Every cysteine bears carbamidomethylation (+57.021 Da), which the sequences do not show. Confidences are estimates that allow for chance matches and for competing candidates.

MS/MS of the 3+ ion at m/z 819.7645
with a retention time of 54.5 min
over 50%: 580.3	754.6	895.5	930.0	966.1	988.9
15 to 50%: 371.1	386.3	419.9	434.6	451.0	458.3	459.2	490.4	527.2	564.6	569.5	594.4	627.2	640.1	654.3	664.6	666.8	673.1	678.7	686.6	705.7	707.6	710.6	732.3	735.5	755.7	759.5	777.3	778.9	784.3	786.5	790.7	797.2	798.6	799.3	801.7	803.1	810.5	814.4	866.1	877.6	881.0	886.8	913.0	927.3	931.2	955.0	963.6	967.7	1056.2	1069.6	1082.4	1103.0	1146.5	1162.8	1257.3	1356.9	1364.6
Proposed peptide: AGITALLGSGFDPGVTSVFSAYAQK
Estimated probability: 90%
Mods: none
Formula: C112H173N27O35
Backbone bonds with an ion: 9 of 24
From protein: Carboxynorspermidine dehydrogenase (C8U37_12522, A0A2T5IAU4)
Protein's organism: Trichococcus patagoniensis
Neutral mass: 2456.272 Da
Fragment annotation: 527.2 b6, 580.3 y5, 640.1 b7, 678.7 b15++, 735.5 y14++, 784.3 b9, 814.4 y7, 881.0 y17++, 886.8 b19-H2O++, 966.1 y19++, 1056.2 b22++, 1257.3 y12 or b14

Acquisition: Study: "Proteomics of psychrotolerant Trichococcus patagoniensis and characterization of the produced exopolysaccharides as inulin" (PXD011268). The sample originates from Trichococcus patagoniensis. Conditions of this sample: strain: DSM 18806T; material: cells; treatment: growth at 30 °C; extract: French press lysate, in-gel tryptic digest; fraction: gel slice b. Enzyme: trypsin. The instrument was LTQ Orbitrap, and the fragmentation method was CID. Fragment m/z values are accurate only to about 0.5.